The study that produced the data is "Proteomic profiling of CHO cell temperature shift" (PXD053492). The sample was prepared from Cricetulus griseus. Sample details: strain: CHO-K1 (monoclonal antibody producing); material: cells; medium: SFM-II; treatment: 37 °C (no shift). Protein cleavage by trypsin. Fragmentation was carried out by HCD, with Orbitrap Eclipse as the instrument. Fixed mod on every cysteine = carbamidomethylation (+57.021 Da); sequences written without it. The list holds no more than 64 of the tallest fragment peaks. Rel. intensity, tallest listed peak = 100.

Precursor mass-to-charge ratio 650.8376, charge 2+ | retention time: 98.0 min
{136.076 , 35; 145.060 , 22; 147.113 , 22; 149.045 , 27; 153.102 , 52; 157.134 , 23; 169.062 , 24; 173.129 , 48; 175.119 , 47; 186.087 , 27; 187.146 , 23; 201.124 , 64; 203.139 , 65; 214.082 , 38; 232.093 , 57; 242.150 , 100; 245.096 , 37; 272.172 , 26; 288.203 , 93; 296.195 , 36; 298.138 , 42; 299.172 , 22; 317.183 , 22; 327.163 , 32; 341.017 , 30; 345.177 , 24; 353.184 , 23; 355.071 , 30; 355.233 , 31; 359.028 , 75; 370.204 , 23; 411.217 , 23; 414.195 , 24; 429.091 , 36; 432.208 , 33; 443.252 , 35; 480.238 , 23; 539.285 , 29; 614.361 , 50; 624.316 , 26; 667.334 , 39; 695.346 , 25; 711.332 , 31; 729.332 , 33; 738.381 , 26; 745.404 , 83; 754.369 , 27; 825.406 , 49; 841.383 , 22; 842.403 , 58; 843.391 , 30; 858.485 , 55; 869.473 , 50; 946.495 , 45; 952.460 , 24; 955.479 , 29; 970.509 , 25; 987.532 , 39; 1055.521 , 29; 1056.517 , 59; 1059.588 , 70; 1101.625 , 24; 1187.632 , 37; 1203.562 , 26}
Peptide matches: {"SGSISPAELQQAL": "firm"}
Modified residues: none
Monoisotopic mass: 1299.6670 Da
Error: -4.9 ppm
Matched intensity: 18%
Taxon: Cricetulus griseus
Observed mass: 1299.661 Da
Fragment assignments:
145.06  b2
203.14  y2
214.08  b3-H2O
232.09  b3
317.18  a4
327.16  b4-H2O
345.18  b4
414.20  b5-H2O
432.21  b5
711.33  b8-H2O
729.33  b8
869.47  y8